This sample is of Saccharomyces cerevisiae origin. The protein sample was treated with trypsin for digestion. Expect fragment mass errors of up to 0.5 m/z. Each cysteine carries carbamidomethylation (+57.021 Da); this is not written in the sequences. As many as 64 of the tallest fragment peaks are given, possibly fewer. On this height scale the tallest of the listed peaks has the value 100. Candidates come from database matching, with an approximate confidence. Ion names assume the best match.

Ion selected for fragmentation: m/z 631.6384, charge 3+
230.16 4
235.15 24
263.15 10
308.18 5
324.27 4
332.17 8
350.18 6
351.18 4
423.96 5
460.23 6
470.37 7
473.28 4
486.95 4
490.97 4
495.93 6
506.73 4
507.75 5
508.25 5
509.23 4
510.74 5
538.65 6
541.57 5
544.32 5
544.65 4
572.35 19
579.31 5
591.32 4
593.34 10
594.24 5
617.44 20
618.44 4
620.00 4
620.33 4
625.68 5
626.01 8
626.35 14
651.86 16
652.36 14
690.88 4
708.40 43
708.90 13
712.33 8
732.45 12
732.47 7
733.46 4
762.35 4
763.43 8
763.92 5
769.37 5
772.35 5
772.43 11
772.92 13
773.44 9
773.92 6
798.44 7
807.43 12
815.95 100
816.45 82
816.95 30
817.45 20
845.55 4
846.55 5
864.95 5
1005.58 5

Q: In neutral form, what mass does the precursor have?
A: The neutral mass is 1891.893 Da, from (m/z − 1.00728) × 3.

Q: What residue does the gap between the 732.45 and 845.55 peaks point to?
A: Spacing 113.10 -> leucine or isoleucine (L/I), residue mass 113.08.

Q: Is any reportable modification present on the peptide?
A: None to report.

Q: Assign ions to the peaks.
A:
  470.37 y4
  617.44 y5
  732.45 y6
  845.55 y7
  1005.58 y8
  651.86 y10²⁺
  708.40 y11²⁺
  772.43 y12²⁺
  815.95 y13²⁺
  593.34 y14³⁺
  263.15 b2
  350.18 b3
  591.32 b5
  712.33 b11²⁺
  332.17 b3-H2O
  460.23 b4-H2O
  235.15 a2
  626.01 precursor-H2O³⁺
  618.44 y5 iso1

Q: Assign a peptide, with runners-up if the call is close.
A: DFSQICHCLDFPLIK [99%]

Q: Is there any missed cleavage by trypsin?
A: Missed cleavages: none.

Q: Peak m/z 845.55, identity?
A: Identity of m/z 845.55: y7 - the last 7 residues (LDFPLIK), charge 1+.

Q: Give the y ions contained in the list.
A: y4, y5, y6, y7, y8, y10, y11, y12, y13 and y14.

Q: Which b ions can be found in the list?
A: b2, b3, b5 and b11.